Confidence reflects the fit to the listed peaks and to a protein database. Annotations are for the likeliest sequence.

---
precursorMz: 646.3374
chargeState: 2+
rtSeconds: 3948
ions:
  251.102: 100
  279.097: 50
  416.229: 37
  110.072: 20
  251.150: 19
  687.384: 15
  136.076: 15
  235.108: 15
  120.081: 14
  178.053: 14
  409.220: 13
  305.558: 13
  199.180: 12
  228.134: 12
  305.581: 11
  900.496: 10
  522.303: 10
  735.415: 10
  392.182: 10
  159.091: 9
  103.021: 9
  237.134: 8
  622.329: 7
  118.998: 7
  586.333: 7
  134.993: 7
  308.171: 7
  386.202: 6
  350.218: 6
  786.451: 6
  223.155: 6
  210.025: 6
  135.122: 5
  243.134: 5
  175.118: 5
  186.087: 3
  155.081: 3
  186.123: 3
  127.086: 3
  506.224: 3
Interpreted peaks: 416.229 y3; 586.333 y5; 687.384 y6; 786.451 y7; 900.496 y8; 279.097 b2; 392.182 b3; 506.224 b4; 251.102 a2; 223.155 internal HL-CO; 228.134 internal LN; 237.134 internal VH; 251.150 internal HL; 308.171 internal AVH; 350.218 internal VHL; 386.202 internal NVTA; 409.220 internal TAVH; 110.072 H immonium; 120.081 F immonium; 136.076 Y immonium
Best candidate: DYLNVTAVHLF
How sure: 0.99
Modifications: none; Molecular formula: C61H90N14O17; Error: -0.5 ppm; Bond coverage: 6 of 10; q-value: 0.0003; Measured neutral mass: 1290.660 Da; Termini: one end was not made by the enzyme

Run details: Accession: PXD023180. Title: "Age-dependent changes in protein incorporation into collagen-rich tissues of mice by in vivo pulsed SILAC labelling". Material from Mus musculus was analysed. Proteolysis was carried out with trypsin. Ions fragmented via HCD.